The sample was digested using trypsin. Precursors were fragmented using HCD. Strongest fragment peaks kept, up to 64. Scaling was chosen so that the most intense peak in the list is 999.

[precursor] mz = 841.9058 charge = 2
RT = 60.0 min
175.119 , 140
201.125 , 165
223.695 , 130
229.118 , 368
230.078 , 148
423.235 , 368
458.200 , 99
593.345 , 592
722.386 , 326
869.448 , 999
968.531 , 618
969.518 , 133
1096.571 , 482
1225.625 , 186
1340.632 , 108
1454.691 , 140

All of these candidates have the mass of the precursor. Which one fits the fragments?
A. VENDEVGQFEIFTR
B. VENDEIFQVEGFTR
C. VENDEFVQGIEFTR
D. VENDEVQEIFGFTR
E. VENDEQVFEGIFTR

E, that is, VENDEQVFEGIFTR.

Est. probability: 0.99
Peaks accounted for: 175.119 = y1 | 201.125 = a2 | 229.118 = b2 | 230.078 = int(ND) | 423.235 = y3 | 593.345 = y5 | 722.386 = y6 | 869.448 = y7 | 968.531 = y8 | 1096.571 = y9 | 1225.625 = y10 | 1340.632 = y11 | 1454.691 = y12